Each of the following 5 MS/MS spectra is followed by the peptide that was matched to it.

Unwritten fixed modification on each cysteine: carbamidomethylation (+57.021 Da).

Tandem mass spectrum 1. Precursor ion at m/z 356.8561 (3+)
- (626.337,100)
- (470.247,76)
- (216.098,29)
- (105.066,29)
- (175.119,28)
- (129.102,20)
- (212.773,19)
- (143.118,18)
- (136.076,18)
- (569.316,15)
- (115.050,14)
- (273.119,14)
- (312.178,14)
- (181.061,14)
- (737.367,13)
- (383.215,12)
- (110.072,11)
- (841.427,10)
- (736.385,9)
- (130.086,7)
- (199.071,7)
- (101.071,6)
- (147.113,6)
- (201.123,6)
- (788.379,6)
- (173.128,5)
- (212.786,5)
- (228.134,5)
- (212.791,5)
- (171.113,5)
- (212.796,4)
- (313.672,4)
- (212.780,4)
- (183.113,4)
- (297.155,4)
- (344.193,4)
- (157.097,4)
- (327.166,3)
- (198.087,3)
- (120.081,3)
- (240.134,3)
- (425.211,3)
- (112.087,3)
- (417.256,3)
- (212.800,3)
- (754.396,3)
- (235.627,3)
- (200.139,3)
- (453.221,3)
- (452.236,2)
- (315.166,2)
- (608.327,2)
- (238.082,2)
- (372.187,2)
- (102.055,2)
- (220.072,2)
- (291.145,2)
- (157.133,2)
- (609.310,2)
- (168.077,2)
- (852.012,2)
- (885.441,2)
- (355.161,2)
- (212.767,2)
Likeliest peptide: GGLSQGVSAHR
Est. probability: 0.99
Annotated peaks:
- (626.337,100) = y6
- (470.247,76) = y4
- (216.098,29) = internal SQ
- (105.066,29) = unassigned
- (175.119,28) = y1
- (129.102,20) = internal GV-CO
- (212.773,19) = unassigned
- (143.118,18) = internal GL-CO
- (136.076,18) = unassigned
- (569.316,15) = y5
- (115.050,14) = b2
- (273.119,14) = internal SQG
- (312.178,14) = y2
- (181.061,14) = unassigned
- (737.367,13) = y7-NH3
- (383.215,12) = y3
- (110.072,11) = immonium H
- (841.427,10) = y8
- (736.385,9) = y7-H2O
- (130.086,7) = unassigned
- (199.071,7) = unassigned
- (101.071,6) = immonium Q
- (147.113,6) = unassigned
- (201.123,6) = internal LS
- (788.379,6) = unassigned
- (173.128,5) = internal LS-CO
- (212.786,5) = unassigned
- (228.134,5) = b3
- (212.791,5) = unassigned
- (171.113,5) = internal GL
- (212.796,4) = unassigned
- (313.672,4) = y6++
- (212.780,4) = unassigned
- (183.113,4) = internal LS-H2O
- (297.155,4) = b4-H2O
- (344.193,4) = unassigned
- (157.097,4) = internal GV
- (327.166,3) = unassigned
- (198.087,3) = internal SQ-H2O
- (120.081,3) = unassigned
- (240.134,3) = unassigned
- (425.211,3) = b5-H2O
- (112.087,3) = immonium R-NH3
- (417.256,3) = unassigned
- (212.800,3) = unassigned
- (754.396,3) = y7
- (235.627,3) = y4++
- (200.139,3) = a3
- (453.221,3) = y4-NH3
- (452.236,2) = y4-H2O
- (315.166,2) = b4
- (608.327,2) = y6-H2O
- (238.082,2) = unassigned
- (372.187,2) = internal SQGV
- (102.055,2) = unassigned
- (220.072,2) = unassigned
- (291.145,2) = unassigned
- (157.133,2) = unassigned
- (609.310,2) = y6-NH3
- (168.077,2) = unassigned
- (852.012,2) = unassigned
- (885.441,2) = unassigned
- (355.161,2) = unassigned
- (212.767,2) = unassigned

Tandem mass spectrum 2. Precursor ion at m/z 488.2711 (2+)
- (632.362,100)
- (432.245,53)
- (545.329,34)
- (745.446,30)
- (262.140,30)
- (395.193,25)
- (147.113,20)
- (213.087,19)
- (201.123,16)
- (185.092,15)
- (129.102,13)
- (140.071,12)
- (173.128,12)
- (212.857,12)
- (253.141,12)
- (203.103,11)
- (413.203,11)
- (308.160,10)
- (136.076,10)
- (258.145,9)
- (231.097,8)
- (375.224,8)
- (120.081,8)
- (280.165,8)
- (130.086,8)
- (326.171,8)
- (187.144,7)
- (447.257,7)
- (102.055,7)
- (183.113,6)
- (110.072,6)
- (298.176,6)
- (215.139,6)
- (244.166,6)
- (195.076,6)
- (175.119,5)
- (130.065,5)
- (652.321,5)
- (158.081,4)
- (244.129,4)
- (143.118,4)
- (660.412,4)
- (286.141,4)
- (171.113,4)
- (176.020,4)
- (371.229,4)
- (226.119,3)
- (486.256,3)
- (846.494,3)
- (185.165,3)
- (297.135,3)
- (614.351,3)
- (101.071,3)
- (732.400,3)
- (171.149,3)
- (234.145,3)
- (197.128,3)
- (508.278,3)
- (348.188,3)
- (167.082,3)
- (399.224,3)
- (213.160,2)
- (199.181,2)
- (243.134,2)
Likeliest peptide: ETISLGLDK
Est. probability: 0.99
Annotated peaks:
- (632.362,100) = y6
- (432.245,53) = y4
- (545.329,34) = y5
- (745.446,30) = y7
- (262.140,30) = y2
- (395.193,25) = unassigned
- (147.113,20) = y1
- (213.087,19) = b2-H2O
- (201.123,16) = internal IS
- (185.092,15) = unassigned
- (129.102,13) = y1-H2O
- (140.071,12) = unassigned
- (173.128,12) = internal IS-CO
- (212.857,12) = unassigned
- (253.141,12) = unassigned
- (203.103,11) = a2
- (413.203,11) = b4-H2O
- (308.160,10) = unassigned
- (136.076,10) = unassigned
- (258.145,9) = internal SLG
- (231.097,8) = b2
- (375.224,8) = y3
- (120.081,8) = unassigned
- (280.165,8) = unassigned
- (130.086,8) = y1-NH3
- (326.171,8) = b3-H2O
- (187.144,7) = internal TI-CO
- (447.257,7) = unassigned
- (102.055,7) = a1
- (183.113,6) = internal IS-H2O
- (110.072,6) = unassigned
- (298.176,6) = unassigned
- (215.139,6) = internal TI
- (244.166,6) = unassigned
- (195.076,6) = unassigned
- (175.119,5) = unassigned
- (130.065,5) = unassigned
- (652.321,5) = unassigned
- (158.081,4) = unassigned
- (244.129,4) = y2-H2O
- (143.118,4) = internal LG-CO
- (660.412,4) = unassigned
- (286.141,4) = internal GLD
- (171.113,4) = internal LG
- (176.020,4) = unassigned
- (371.229,4) = internal ISLG
- (226.119,3) = unassigned
- (486.256,3) = unassigned
- (846.494,3) = y8
- (185.165,3) = unassigned
- (297.135,3) = unassigned
- (614.351,3) = y6-H2O
- (101.071,3) = unassigned
- (732.400,3) = unassigned
- (171.149,3) = unassigned
- (234.145,3) = unassigned
- (197.128,3) = internal TI-H2O
- (508.278,3) = unassigned
- (348.188,3) = unassigned
- (167.082,3) = unassigned
- (399.224,3) = internal LGLD
- (213.160,2) = unassigned
- (199.181,2) = unassigned
- (243.134,2) = unassigned

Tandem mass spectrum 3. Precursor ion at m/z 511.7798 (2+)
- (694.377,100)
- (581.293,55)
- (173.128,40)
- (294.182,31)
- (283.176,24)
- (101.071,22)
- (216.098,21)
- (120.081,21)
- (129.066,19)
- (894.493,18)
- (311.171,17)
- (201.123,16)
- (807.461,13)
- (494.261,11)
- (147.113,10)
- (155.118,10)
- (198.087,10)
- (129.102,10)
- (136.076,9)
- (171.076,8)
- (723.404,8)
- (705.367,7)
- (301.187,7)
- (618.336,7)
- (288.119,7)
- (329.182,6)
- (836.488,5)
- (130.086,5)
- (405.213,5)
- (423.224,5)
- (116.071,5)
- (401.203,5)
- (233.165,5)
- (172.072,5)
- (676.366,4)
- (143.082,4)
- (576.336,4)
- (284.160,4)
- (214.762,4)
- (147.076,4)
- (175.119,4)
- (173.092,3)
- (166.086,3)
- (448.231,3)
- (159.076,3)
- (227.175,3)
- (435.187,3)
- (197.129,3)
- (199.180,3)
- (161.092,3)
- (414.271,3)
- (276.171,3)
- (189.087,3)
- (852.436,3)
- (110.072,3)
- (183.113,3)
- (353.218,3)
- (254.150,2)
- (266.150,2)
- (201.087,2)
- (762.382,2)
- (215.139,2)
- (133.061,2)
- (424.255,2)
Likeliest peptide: GASILSAEFK
Est. probability: 0.99
Annotated peaks:
- (694.377,100) = y6
- (581.293,55) = y5
- (173.128,40) = internal SI-CO
- (294.182,31) = y2
- (283.176,24) = unassigned
- (101.071,22) = a2
- (216.098,21) = b3
- (120.081,21) = immonium F
- (129.066,19) = b2
- (894.493,18) = y8
- (311.171,17) = b4-H2O
- (201.123,16) = internal SI
- (807.461,13) = y7
- (494.261,11) = y4
- (147.113,10) = y1
- (155.118,10) = unassigned
- (198.087,10) = b3-H2O
- (129.102,10) = y1-H2O
- (136.076,9) = unassigned
- (171.076,8) = unassigned
- (723.404,8) = unassigned
- (705.367,7) = unassigned
- (301.187,7) = a4
- (618.336,7) = unassigned
- (288.119,7) = internal SAE
- (329.182,6) = b4
- (836.488,5) = unassigned
- (130.086,5) = y1-NH3
- (405.213,5) = y3-H2O
- (423.224,5) = y3
- (116.071,5) = unassigned
- (401.203,5) = internal LSAE
- (233.165,5) = unassigned
- (172.072,5) = unassigned
- (676.366,4) = y6-H2O
- (143.082,4) = unassigned
- (576.336,4) = unassigned
- (284.160,4) = unassigned
- (214.762,4) = unassigned
- (147.076,4) = unassigned
- (175.119,4) = unassigned
- (173.092,3) = internal AE-CO
- (166.086,3) = unassigned
- (448.231,3) = unassigned
- (159.076,3) = internal AS
- (227.175,3) = internal IL
- (435.187,3) = internal SAEF
- (197.129,3) = unassigned
- (199.180,3) = internal IL-CO
- (161.092,3) = unassigned
- (414.271,3) = unassigned
- (276.171,3) = y2-H2O
- (189.087,3) = unassigned
- (852.436,3) = unassigned
- (110.072,3) = unassigned
- (183.113,3) = internal SI-H2O
- (353.218,3) = unassigned
- (254.150,2) = unassigned
- (266.150,2) = unassigned
- (201.087,2) = internal AE
- (762.382,2) = unassigned
- (215.139,2) = unassigned
- (133.061,2) = unassigned
- (424.255,2) = b5-H2O

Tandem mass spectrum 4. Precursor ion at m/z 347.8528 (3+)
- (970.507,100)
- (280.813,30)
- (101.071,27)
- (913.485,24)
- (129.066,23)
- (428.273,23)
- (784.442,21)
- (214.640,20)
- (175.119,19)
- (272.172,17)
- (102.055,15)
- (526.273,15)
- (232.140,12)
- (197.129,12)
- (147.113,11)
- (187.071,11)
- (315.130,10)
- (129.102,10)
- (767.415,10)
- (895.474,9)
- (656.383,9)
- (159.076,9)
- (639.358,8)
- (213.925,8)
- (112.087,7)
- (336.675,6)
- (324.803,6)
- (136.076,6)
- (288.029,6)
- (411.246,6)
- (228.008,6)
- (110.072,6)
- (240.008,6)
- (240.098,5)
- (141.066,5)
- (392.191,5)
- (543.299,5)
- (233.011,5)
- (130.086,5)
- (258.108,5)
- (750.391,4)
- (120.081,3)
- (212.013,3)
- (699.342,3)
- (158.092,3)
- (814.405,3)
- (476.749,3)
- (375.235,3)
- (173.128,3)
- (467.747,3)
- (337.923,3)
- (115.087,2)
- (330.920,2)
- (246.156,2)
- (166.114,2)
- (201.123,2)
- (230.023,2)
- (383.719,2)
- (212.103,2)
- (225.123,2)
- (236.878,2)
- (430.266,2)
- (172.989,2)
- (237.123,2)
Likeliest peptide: AGEQIDRPR
Est. probability: 0.99
Annotated peaks:
- (970.507,100) = y8
- (280.813,30) = unassigned
- (101.071,27) = a2
- (913.485,24) = y7
- (129.066,23) = b2
- (428.273,23) = y3
- (784.442,21) = y6
- (214.640,20) = y3++
- (175.119,19) = y1
- (272.172,17) = y2
- (102.055,15) = immonium E
- (526.273,15) = y4-NH3
- (232.140,12) = unassigned
- (197.129,12) = unassigned
- (147.113,11) = unassigned
- (187.071,11) = internal GE
- (315.130,10) = internal GEQ
- (129.102,10) = unassigned
- (767.415,10) = y6-NH3
- (895.474,9) = y7-H2O
- (656.383,9) = y5
- (159.076,9) = internal GE-CO
- (639.358,8) = y5-NH3
- (213.925,8) = unassigned
- (112.087,7) = immonium R-NH3
- (336.675,6) = unassigned
- (324.803,6) = unassigned
- (136.076,6) = unassigned
- (288.029,6) = unassigned
- (411.246,6) = y3-NH3
- (228.008,6) = unassigned
- (110.072,6) = unassigned
- (240.008,6) = unassigned
- (240.098,5) = b3-H2O
- (141.066,5) = unassigned
- (392.191,5) = unassigned
- (543.299,5) = y4
- (233.011,5) = unassigned
- (130.086,5) = unassigned
- (258.108,5) = b3
- (750.391,4) = unassigned
- (120.081,3) = unassigned
- (212.013,3) = unassigned
- (699.342,3) = unassigned
- (158.092,3) = y1-NH3
- (814.405,3) = unassigned
- (476.749,3) = y8-H2O++
- (375.235,3) = unassigned
- (173.128,3) = unassigned
- (467.747,3) = unassigned
- (337.923,3) = unassigned
- (115.087,2) = unassigned
- (330.920,2) = unassigned
- (246.156,2) = unassigned
- (166.114,2) = unassigned
- (201.123,2) = unassigned
- (230.023,2) = unassigned
- (383.719,2) = y6-H2O++
- (212.103,2) = unassigned
- (225.123,2) = unassigned
- (236.878,2) = unassigned
- (430.266,2) = unassigned
- (172.989,2) = unassigned
- (237.123,2) = unassigned

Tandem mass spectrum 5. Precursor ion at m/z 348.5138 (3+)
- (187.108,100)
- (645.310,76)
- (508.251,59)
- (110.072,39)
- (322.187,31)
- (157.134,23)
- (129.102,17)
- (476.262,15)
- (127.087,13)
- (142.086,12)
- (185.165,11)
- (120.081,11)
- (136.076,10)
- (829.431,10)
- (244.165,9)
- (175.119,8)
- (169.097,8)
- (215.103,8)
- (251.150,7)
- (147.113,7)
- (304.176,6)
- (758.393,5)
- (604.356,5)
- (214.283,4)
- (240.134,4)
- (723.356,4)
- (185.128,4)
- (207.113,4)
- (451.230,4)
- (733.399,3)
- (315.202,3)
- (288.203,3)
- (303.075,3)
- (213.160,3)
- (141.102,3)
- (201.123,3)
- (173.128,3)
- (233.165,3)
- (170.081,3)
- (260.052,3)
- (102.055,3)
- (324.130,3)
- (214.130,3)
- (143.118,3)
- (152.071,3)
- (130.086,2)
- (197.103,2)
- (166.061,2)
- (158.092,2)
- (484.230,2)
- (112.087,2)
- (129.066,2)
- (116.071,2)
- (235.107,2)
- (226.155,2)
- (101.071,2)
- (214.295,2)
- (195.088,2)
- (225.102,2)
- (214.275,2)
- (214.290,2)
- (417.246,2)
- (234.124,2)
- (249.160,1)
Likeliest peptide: DVALHGEFR
Est. probability: 0.99
Annotated peaks:
- (187.108,100) = a2
- (645.310,76) = y5
- (508.251,59) = y4
- (110.072,39) = immonium H
- (322.187,31) = y2
- (157.134,23) = internal AL-CO
- (129.102,17) = unassigned
- (476.262,15) = unassigned
- (127.087,13) = unassigned
- (142.086,12) = unassigned
- (185.165,11) = unassigned
- (120.081,11) = immonium F
- (136.076,10) = unassigned
- (829.431,10) = y7
- (244.165,9) = unassigned
- (175.119,8) = y1
- (169.097,8) = unassigned
- (215.103,8) = b2
- (251.150,7) = internal LH
- (147.113,7) = unassigned
- (304.176,6) = y2-H2O
- (758.393,5) = y6
- (604.356,5) = unassigned
- (214.283,4) = unassigned
- (240.134,4) = unassigned
- (723.356,4) = unassigned
- (185.128,4) = internal AL
- (207.113,4) = unassigned
- (451.230,4) = y3
- (733.399,3) = unassigned
- (315.202,3) = unassigned
- (288.203,3) = unassigned
- (303.075,3) = unassigned
- (213.160,3) = unassigned
- (141.102,3) = unassigned
- (201.123,3) = unassigned
- (173.128,3) = unassigned
- (233.165,3) = unassigned
- (170.081,3) = unassigned
- (260.052,3) = unassigned
- (102.055,3) = immonium E
- (324.130,3) = internal HGE
- (214.130,3) = unassigned
- (143.118,3) = unassigned
- (152.071,3) = unassigned
- (130.086,2) = unassigned
- (197.103,2) = unassigned
- (166.061,2) = unassigned
- (158.092,2) = y1-NH3
- (484.230,2) = unassigned
- (112.087,2) = immonium R-NH3
- (129.066,2) = unassigned
- (116.071,2) = unassigned
- (235.107,2) = unassigned
- (226.155,2) = unassigned
- (101.071,2) = unassigned
- (214.295,2) = unassigned
- (195.088,2) = internal HG
- (225.102,2) = unassigned
- (214.275,2) = unassigned
- (214.290,2) = unassigned
- (417.246,2) = unassigned
- (234.124,2) = unassigned
- (249.160,1) = unassigned

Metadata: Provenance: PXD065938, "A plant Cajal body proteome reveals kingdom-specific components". Material from Nicotiana benthamiana was analysed. Formaldehyde-fixed leaves; FANS then FAPS of CoilinA-GFP particles, ultracentrifugation; or TurboID biotin labelling with streptavidin enrichment. SDS-PAGE in-gel digestion, C18 StageTips; nanoLC-MS/MS on Exploris 480 (top20 HCD) or Q Exactive HF (top7). Proteins were digested with trypsin. Charge deconvolution was applied to those fragments whose charge was readable.